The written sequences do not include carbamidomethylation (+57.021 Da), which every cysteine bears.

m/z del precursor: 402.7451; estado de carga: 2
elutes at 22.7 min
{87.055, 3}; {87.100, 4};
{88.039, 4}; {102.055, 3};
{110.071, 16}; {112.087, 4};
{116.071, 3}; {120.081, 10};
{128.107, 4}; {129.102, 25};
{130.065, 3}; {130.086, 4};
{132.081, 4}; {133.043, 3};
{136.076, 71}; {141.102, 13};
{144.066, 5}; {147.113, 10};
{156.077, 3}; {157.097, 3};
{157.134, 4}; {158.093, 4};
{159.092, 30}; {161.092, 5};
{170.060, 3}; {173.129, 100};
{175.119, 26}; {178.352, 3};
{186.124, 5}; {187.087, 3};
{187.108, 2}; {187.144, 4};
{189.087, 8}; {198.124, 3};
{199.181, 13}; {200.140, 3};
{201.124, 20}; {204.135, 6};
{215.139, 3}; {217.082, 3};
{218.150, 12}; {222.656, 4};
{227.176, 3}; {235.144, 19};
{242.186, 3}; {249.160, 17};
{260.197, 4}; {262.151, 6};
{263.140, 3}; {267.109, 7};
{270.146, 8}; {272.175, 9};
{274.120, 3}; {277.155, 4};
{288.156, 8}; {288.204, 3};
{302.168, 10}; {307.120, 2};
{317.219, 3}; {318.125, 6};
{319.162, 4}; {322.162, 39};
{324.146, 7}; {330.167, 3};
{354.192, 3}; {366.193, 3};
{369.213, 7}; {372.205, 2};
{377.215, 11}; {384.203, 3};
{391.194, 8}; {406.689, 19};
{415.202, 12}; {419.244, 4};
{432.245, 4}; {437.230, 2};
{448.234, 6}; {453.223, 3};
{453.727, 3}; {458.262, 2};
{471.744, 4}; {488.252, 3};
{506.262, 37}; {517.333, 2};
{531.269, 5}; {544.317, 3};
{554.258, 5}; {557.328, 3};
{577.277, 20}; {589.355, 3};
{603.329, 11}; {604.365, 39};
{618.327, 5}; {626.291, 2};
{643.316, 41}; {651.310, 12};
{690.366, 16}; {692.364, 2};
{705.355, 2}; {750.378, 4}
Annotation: 129.102 (y1-18), 130.086 (y1-17), 147.113 (y1), 173.129 (a2), 200.140 (y2-18), 201.124 (b2), 218.150 (y2), 270.146 (b3-18), 288.156 (b3), 317.219 (y3), 517.333 (y5), 604.365 (y6)
Candidates:
  SISLSVAK	95%
Elemental formula: C35H65N9O12; Error: +0.5 ppm; Intensity explained: 25%; Cleavages seen: 5 of 7; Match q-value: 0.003; Measured neutral mass: 803.476 Da
Further peaks fit a co-eluting peptide: TSWLDGK (2+, m/z 403.71): 189.087 (b2), 204.135 (y2), 319.162 (y3), 432.245 (y4), 488.252 (b4), 618.327 (y5), 705.355 (y6)

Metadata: Organism(s): Arabidopsis thaliana. The sample: material: whole seedlings; time: 11 days old. Digestion of the proteins employed trypsin. Spectra from Orbitrap Fusion Lumos, fragmentation method HCD.